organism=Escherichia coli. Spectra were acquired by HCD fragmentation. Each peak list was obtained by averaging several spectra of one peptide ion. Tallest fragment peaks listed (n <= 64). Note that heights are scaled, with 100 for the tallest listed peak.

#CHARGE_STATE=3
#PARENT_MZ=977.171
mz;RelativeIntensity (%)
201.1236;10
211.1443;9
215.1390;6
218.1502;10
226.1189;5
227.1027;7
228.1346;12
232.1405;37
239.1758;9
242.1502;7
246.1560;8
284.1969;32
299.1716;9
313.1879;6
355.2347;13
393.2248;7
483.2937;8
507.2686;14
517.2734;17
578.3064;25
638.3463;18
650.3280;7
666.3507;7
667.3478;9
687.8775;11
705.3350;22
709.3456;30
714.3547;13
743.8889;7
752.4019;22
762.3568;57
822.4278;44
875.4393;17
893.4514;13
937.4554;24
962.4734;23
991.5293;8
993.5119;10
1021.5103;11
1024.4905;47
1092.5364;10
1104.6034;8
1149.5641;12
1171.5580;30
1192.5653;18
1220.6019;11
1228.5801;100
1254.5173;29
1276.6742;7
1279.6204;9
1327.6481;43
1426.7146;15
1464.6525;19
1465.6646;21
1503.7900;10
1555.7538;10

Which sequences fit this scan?
VALAQQATAHLGNVEVVGFSDLMANFAR
Confidence: 99%

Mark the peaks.
246.1560 is y2, 284.1969 is b3, 313.1879 is LAQ internal, 355.2347 is b4, 393.2248 is y3, 483.2937 is b5, 507.2686 is y4, 578.3064 is y5, 638.3463 is b13^2, 687.8775 is b14^2, 709.3456 is y6, 743.8889 is b15-NH3^2, 752.4019 is b15^2, 822.4278 is y7, 937.4554 is y8, 991.5293 is b10, 1024.4905 is y9, 1171.5580 is y10, 1228.5801 is y11, 1279.6204 is y24-NH3^2, 1327.6481 is y12, 1426.7146 is y13, 1503.7900 is b15, 1555.7538 is y14

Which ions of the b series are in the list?
b3, b4, b5, b10, b13, b14 and b15.

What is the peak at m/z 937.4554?
Identity of m/z 937.4554: y8 - the last 8 residues (DLMANFAR), charge 1+.

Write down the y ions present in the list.
y2, y3, y4, y5, y6, y7, y8, y9, y10, y11, y12, y13 and y14.